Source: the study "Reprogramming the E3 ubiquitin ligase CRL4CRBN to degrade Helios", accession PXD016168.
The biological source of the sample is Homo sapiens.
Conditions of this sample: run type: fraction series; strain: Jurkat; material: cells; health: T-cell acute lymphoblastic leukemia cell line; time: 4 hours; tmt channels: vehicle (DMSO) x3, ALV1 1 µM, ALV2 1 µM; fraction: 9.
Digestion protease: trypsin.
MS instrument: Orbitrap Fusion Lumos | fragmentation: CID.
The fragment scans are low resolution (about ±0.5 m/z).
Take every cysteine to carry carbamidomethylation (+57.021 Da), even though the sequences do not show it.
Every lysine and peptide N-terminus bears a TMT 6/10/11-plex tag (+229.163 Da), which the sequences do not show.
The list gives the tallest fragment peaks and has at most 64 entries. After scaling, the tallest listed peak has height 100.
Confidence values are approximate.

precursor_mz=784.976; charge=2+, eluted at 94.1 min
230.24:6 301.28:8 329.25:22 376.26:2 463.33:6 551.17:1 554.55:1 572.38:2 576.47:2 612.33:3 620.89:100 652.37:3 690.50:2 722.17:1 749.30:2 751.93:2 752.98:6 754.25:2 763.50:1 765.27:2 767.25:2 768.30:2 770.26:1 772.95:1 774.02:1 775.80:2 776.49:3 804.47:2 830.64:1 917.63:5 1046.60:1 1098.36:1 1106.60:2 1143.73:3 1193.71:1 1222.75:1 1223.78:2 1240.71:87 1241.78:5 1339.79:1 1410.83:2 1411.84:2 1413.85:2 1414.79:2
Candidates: {"VPPELNNISK": "99%"}
PTMs: only the fixed ones; Chemical formula: C65[13C]8H123N15[15N]2O20; Matched intensity: 82%; Bonds covered: 8 of 9; Source protein: RNA-binding protein 26 (RBM26, Q5T8P6); Location: 539-548; Measured neutral mass: 1567.937 Da; Residues whose order the peaks leave open: P3-E4
Explained peaks:
230.24 6 unassigned
301.28 8 a1
329.25 22 b1
376.26 2 y1
463.33 6 y2
551.17 1 unassigned
554.55 1 unassigned
572.38 2 unassigned
576.47 2 y3
612.33 3 unassigned
620.89 100 y9^2+
652.37 3 b4
690.50 2 y4
722.17 1 unassigned
749.30 2 unassigned
751.93 2 unassigned
752.98 6 unassigned
754.25 2 unassigned
763.50 1 unassigned
765.27 2 unassigned
767.25 2 unassigned
768.30 2 unassigned
770.26 1 unassigned
772.95 1 unassigned
774.02 1 unassigned
775.80 2 unassigned
776.49 3 unassigned
804.47 2 y5
830.64 1 unassigned
917.63 5 y6
1046.60 1 unassigned
1098.36 1 unassigned
1106.60 2 b8
1143.73 3 y8
1193.71 1 b9
1222.75 1 y9-H2O
1223.78 2 y9-NH3
1240.71 87 y9
1241.78 5 y9 isotope
1339.79 1 unassigned
1410.83 2 unassigned
1411.84 2 unassigned
1413.85 2 unassigned
1414.79 2 unassigned